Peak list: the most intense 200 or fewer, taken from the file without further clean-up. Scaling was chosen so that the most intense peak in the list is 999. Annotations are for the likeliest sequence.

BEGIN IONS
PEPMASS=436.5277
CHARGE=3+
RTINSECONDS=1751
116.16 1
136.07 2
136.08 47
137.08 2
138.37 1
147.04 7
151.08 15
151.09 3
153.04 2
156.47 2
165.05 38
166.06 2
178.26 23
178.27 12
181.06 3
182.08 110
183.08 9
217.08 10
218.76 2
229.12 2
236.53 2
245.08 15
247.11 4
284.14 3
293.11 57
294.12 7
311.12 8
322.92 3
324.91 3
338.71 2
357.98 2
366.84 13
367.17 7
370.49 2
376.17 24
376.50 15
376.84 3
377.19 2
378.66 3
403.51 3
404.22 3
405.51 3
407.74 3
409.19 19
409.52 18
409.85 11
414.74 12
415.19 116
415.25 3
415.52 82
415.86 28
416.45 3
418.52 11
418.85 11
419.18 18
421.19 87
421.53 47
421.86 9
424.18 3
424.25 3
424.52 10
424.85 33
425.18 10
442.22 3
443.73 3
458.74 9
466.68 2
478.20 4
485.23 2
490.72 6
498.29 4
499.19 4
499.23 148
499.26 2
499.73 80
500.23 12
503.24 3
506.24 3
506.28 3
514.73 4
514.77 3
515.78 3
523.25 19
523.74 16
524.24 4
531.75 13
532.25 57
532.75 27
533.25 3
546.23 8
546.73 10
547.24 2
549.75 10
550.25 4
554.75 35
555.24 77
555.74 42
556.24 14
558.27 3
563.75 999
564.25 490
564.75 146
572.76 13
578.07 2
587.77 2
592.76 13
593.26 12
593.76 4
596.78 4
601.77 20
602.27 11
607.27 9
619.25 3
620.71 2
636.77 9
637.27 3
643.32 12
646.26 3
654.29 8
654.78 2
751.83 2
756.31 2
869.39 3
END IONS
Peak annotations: 136.08 (imm(Y)), 137.08 (imm(Y) isotope), 182.08 (y1), 183.08 (y1 isotope), 217.08 (a2), 245.08 (b2), 293.11 (y2-H2O), 294.12 (y2-H2O isotope), 311.12 (y2), 378.66 (b6++), 458.74 (y7++), 490.72 (b8-NH3++), 499.23 (b8++), 499.73 (b8++ isotope), 500.23 (b8++ 2nd isotope), 523.25 (y8-H2O++), 532.25 (y8++), 532.75 (y8++ isotope), 533.25 (y8++ 2nd isotope), 554.75 (b9-H2O++), 555.24 (b9-NH3++), 555.74 (b9-NH3++ isotope), 556.24 (b9-NH3++ 2nd isotope), 563.75 (b9++), 564.25 (b9++ isotope), 564.75 (b9++ 2nd isotope), 587.77 (y9-H2O++), 596.78 (y9++), 619.25 (b5), 654.29 (prec++), 654.78 (prec++ isotope), 756.31 (b6), 869.39 (b7)
Match: DEM[Oxidation]ARHLQEY
Est. probability: 0.90
Formula: C54H82N16O20S
Monoisotopic mass: 1306.5612 Da
Precursor mass error: +0.1 ppm
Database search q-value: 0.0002
Source protein: Glial fibrillary acidic protein (GFAP, P14136)
Location: 340-349
Observed mass: 1306.561 Da

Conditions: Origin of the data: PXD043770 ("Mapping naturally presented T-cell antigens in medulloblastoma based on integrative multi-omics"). Sample source (organism): Homo sapiens. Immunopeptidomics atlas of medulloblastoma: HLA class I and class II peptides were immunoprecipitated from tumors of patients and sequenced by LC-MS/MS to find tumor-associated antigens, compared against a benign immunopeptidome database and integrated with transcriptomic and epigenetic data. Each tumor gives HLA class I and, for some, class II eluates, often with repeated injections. Sample details: material: brain tumor tissue; clinical group: medulloblastoma; extract: HLA class I immunoprecipitation (W6/32). No enzymatic digestion preceded the measurement of these peptides. Instrument and fragmentation method: Orbitrap Fusion Lumos, CID.